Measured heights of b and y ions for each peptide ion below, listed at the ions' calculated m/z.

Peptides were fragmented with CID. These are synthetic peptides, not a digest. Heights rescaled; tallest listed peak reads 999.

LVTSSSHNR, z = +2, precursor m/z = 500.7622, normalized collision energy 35
175.119 (16) "y1"
213.160 (136) "b2"
257.130 (2) "y4++"
289.162 (58) "y2"
300.646 (29) "y5++"
314.207 (51) "b3"
344.162 (39) "y6++"
394.686 (999) "y7++"
401.239 (10) "b4"
413.706 (2) "b8++"
426.221 (81) "y3"
444.220 (160) "y8++"
488.271 (21) "b5"
513.253 (115) "y4"
575.304 (10) "b6"
600.285 (146) "y5"
687.317 (211) "y6"
712.362 (33) "b7"
788.365 (728) "y7"
826.405 (17) "b8"
887.433 (11) "y8"

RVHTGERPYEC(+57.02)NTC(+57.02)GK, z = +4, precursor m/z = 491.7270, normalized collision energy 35
147.113 (34) "y1"
165.433 (3) "b4+++"
182.586 (3) "y3++"
184.440 (12) "b5+++"
197.121 (156) "b3++"
204.134 (140) "y2"
227.454 (11) "b6+++"
233.110 (48) "y4++"
247.645 (123) "b4++"
256.177 (102) "b2"
276.156 (54) "b5++"
279.488 (5) "b7+++"
290.131 (31) "y5++"
340.677 (34) "b6++"
364.165 (282) "y3"
366.193 (54) "b9+++"
370.147 (178) "y6++"
393.236 (539) "b3"
409.207 (479) "b10+++"
418.728 (57) "b7++"
428.854 (15) "y10+++"
434.668 (166) "y7++"
462.551 (217) "b11+++"
465.213 (999) "y4"
467.254 (101) "b8++"
490.875 (2) "y12+++"
500.565 (71) "b12+++"
516.200 (100) "y8++"
534.248 (231) "b13+++"
548.786 (112) "b9++"
551.305 (114) "b5"
564.726 (521) "y9++"
570.244 (99) "y14+++"
579.255 (591) "y5"
587.591 (64) "b14+++"
603.267 (29) "y15+++"
606.598 (117) "b15+++"
613.307 (502) "b10++"
642.777 (133) "y10++"
680.347 (59) "b6"
693.323 (156) "b11++"
707.298 (288) "y11++"
735.809 (704) "y12++"
739.286 (338) "y6"
750.344 (154) "b12++"
786.333 (390) "y13++"
800.868 (33) "b13++"
836.449 (7) "b7"
868.329 (31) "y7"
880.883 (9) "b14++"
904.396 (1) "y15++"
909.394 (1) "b15++"
933.501 (1) "b8"
1031.392 (4) "y8"
1128.445 (12) "y9"
1413.589 (1) "y11"

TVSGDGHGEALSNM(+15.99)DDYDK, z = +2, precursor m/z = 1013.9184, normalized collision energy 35
345.177 (122) "b4"
420.678 (10) "b9++"
425.203 (325) "y3"
456.196 (14) "b10++"
460.204 (125) "b5"
517.225 (106) "b6"
540.230 (278) "y4"
556.254 (18) "b12++"
594.248 (54) "y10++"
613.276 (41) "b13++"
654.284 (272) "b7"
655.257 (223) "y5"
658.769 (122) "y11++"
687.280 (60) "y12++"
711.306 (132) "b8"
744.307 (93) "b15++"
755.809 (50) "y13++"
801.820 (208) "b16++"
802.292 (208) "y6"
840.348 (529) "b9"
841.834 (348) "y15++"
870.344 (335) "y16++"
883.352 (185) "b17++"
911.385 (727) "b10"
913.860 (999) "y17++"
916.335 (318) "y7"
940.866 (481) "b18++"
1003.367 (344) "y8"
1024.469 (494) "b11"
1111.501 (174) "b12"
1116.451 (318) "y9"
1187.489 (263) "y10"
1225.544 (109) "b13"
1316.531 (127) "y11"
1373.553 (615) "y12"
1487.607 (276) "b15"
1602.634 (230) "b16"
1765.697 (108) "b17"
1826.713 (67) "y17"
1880.724 (74) "b18"

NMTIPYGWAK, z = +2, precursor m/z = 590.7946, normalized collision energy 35
218.150 (95) "y2"
246.091 (160) "b2"
347.138 (104) "b3"
361.187 (17) "y6++"
404.229 (7) "y3"
417.729 (18) "y7++"
460.222 (127) "b4"
461.251 (38) "y4"
468.253 (8) "y8++"
533.773 (53) "y9++"
557.275 (20) "b5"
624.314 (11) "y5"
720.339 (55) "b6"
721.367 (999) "y6"
777.360 (11) "b7"
834.451 (247) "y7"
935.499 (599) "y8"
963.439 (44) "b8"
1034.476 (10) "b9"
1066.539 (3) "y9"

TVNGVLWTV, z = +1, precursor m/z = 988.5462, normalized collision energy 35
315.166 (4) "b3"
372.188 (15) "b4"
405.213 (35) "y3"
471.256 (123) "b5"
518.297 (162) "y4"
584.340 (373) "b6"
617.366 (22) "y5"
674.387 (72) "y6"
770.420 (999) "b7"
788.430 (385) "y7"
871.467 (950) "b8"
887.499 (7) "y8"

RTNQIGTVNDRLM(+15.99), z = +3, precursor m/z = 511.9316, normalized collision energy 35
166.053 (72) "y1"
186.603 (2) "b3++"
218.123 (2) "y3++"
250.632 (52) "b4++"
258.156 (10) "b2"
279.137 (95) "y2"
307.174 (101) "b5++"
332.658 (57) "y5++"
335.685 (44) "b6++"
372.199 (43) "b3"
382.192 (101) "y6++"
386.209 (113) "b7++"
432.716 (62) "y7++"
435.743 (231) "b8++"
461.227 (94) "y8++"
500.258 (999) "b4"
517.769 (13) "y9++"
550.265 (205) "y4"
550.278 (205) "b10++"
613.342 (166) "b5"
628.329 (192) "b11++"
664.308 (895) "y5"
670.363 (50) "b6"
684.871 (376) "b12++"
689.343 (7) "y12++"
763.377 (69) "y6"
771.411 (82) "b7"
864.424 (25) "y7"
870.479 (27) "b8"
921.446 (79) "y8"
1034.530 (1) "y9"

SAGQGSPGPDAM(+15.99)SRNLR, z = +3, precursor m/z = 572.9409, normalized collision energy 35
175.119 (5) "y1"
216.098 (24) "b3"
279.677 (2) "y4++"
288.203 (2) "y2"
323.193 (5) "y5++"
344.156 (115) "b4"
396.711 (3) "y6++"
401.178 (34) "b5"
402.246 (8) "y3"
432.229 (85) "y7++"
488.210 (127) "b6"
538.269 (80) "y9++"
558.347 (1) "y4"
566.780 (162) "y10++"
585.263 (5) "b7"
615.306 (999) "y11++"
642.284 (4) "b8"
645.379 (2) "y5"
658.822 (320) "y12++"
687.333 (820) "y13++"
715.310 (1) "b15++"
739.337 (6) "b9"
751.362 (103) "y14++"
771.852 (48) "b16++"
779.873 (441) "y15++"
815.392 (2) "y16++"
854.364 (10) "b10"
863.452 (6) "y7"
925.401 (1) "b11"
1072.436 (1) "b12"
1075.531 (2) "y9"

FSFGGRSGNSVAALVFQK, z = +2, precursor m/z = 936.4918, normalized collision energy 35
275.171 (24) "y2"
382.176 (7) "b3"
422.240 (304) "y3"
439.198 (3) "b4"
481.787 (7) "y9++"
499.228 (15) "b10++"
521.308 (223) "y4"
567.319 (33) "y11++"
584.281 (51) "b12++"
610.835 (101) "y12++"
619.799 (146) "b13++"
634.392 (217) "y5"
652.320 (91) "b6"
676.341 (164) "b14++"
705.429 (140) "y6"
717.397 (110) "y14++"
725.875 (124) "b15++"
739.352 (31) "b7"
745.907 (86) "y15++"
776.466 (234) "y7"
796.374 (28) "b8"
799.410 (77) "b16++"
819.442 (169) "y16++"
862.958 (124) "y17++"
863.439 (115) "b17++"
875.535 (79) "y8"
910.417 (124) "b9"
962.567 (52) "y9"
997.449 (92) "b10"
1076.610 (28) "y10"
1096.517 (306) "b11"
1133.631 (35) "y11"
1167.554 (323) "b12"
1220.663 (90) "y12"
1238.591 (463) "b13"
1351.675 (720) "b14"
1376.765 (4) "y13"
1433.786 (35) "y14"
1450.744 (999) "b15"
1490.807 (28) "y15"
1597.812 (455) "b16"
1637.876 (10) "y16"
1724.908 (2) "y17"
1725.871 (148) "b17"

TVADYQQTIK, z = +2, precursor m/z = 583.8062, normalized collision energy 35
201.123 (186) "b2"
260.197 (12) "y2"
272.160 (41) "b3"
361.245 (45) "y3"
387.187 (40) "b4"
390.716 (8) "y6++"
448.230 (2) "y7++"
483.748 (173) "y8++"
489.303 (59) "y4"
533.282 (26) "y9++"
550.251 (27) "b5"
617.362 (78) "y5"
678.309 (22) "b6"
780.425 (100) "y6"
806.368 (26) "b7"
895.452 (158) "y7"
907.416 (16) "b8"
966.489 (999) "y8"
1020.500 (29) "b9"
1065.557 (1) "y9"

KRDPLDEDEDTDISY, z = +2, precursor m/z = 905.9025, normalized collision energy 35
269.113 (13) "y2"
285.203 (26) "b2"
382.197 (30) "y3"
400.230 (269) "b3"
485.235 (5) "b8++"
497.283 (6) "b4"
549.757 (19) "b9++"
598.272 (58) "y5"
607.270 (85) "b10++"
610.367 (76) "b5"
657.794 (41) "b11++"
713.299 (10) "y6"
715.307 (999) "b12++"
725.394 (487) "b6"
771.850 (975) "b13++"
815.366 (443) "b14++"
841.855 (19) "y14++"
842.341 (70) "y7"
854.437 (113) "b7"
957.368 (5) "y8"
969.464 (319) "b8"
1086.411 (86) "y9"
1098.506 (111) "b9"
1201.438 (14) "y10"
1213.533 (370) "b10"
1314.522 (37) "y11"
1314.581 (37) "b11"
1411.575 (262) "y12"
1429.608 (152) "b12"
1526.602 (17) "y13"
1542.692 (46) "b13"
1629.724 (1) "b14"
1682.703 (16) "y14"

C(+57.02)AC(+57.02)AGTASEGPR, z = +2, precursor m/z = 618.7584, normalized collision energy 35
175.119 (6) "y1"
232.075 (188) "b2"
272.172 (54) "y2"
329.193 (302) "y3"
359.180 (4) "y7++"
387.691 (4) "y8++"
392.106 (507) "b3"
423.209 (1) "y9++"
458.236 (105) "y4"
463.143 (280) "b4"
503.225 (257) "y10++"
520.164 (87) "b5"
538.743 (19) "y11++"
545.268 (365) "y5"
616.305 (1) "y6"
692.249 (76) "b7"
717.353 (251) "y7"
774.374 (999) "y8"
779.281 (23) "b8"
845.411 (649) "y9"
908.324 (82) "b9"
965.345 (38) "b10"
1005.442 (640) "y10"
1062.398 (6) "b11"
1076.479 (14) "y11"